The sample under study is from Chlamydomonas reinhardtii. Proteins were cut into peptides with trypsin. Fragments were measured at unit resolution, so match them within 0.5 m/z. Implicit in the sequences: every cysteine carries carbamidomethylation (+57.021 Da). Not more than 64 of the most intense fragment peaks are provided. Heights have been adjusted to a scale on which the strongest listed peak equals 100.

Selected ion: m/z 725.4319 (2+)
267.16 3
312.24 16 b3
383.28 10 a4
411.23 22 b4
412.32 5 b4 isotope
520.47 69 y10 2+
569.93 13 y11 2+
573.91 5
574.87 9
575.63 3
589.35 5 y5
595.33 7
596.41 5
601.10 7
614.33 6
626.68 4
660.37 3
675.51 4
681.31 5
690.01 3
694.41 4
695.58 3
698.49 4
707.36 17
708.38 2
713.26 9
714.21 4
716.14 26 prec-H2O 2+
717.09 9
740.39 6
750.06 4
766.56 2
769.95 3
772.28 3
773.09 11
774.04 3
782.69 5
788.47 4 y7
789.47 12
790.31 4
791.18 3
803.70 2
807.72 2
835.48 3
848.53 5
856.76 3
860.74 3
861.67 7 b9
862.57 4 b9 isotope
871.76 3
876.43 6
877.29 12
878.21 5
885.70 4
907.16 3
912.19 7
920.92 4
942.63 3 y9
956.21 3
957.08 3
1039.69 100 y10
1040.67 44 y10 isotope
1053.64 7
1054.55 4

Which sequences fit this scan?
VVLVPGPAQPFAVR
Assignment confidence: firm